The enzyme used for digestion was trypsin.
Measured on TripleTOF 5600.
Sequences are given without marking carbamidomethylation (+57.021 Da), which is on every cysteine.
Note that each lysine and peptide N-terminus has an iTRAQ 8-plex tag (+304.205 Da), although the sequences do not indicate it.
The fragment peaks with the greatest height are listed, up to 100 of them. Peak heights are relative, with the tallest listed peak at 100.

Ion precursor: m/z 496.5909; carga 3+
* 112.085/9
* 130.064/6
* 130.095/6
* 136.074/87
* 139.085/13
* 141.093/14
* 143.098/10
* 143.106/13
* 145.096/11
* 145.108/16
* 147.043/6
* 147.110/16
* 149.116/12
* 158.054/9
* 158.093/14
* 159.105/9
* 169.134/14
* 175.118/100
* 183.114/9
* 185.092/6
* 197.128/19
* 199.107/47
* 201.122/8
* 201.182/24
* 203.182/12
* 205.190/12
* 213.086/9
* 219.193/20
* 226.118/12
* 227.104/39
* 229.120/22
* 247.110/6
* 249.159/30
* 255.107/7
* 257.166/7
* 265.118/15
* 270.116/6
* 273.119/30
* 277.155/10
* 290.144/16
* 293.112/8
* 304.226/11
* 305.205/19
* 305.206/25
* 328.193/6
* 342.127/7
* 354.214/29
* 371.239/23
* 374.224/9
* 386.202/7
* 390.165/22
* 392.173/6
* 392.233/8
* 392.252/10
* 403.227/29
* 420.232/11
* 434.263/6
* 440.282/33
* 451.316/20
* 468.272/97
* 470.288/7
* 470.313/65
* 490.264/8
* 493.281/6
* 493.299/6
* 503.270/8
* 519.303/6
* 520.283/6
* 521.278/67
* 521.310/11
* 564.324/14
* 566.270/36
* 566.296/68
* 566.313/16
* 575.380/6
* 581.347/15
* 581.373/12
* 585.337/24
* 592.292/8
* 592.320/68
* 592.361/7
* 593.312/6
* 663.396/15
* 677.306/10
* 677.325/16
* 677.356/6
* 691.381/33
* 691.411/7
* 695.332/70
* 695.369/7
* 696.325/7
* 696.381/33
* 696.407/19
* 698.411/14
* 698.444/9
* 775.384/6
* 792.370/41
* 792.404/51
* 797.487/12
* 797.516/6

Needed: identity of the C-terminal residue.
Arginine [R].

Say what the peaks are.
- y1 +R, 175.118
- y2 +D, 290.144
- y3 +I, 403.227
- y4 +Y, 566.296
- y5 +E, 695.332
- b1 +Y, 468.272
- b3 +LD, 696.381
- y1-NH3, 158.093
- y2-NH3, 273.119
- y3-NH3, 386.202
- y5-H2O, 677.325
- a1, 440.282
- int. DPE, 342.127
- int. PEY, 390.165
- Imm-R-NH3, 112.085
- Imm-Y, 136.074

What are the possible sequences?
YLDPEYIDR (confidence 99%)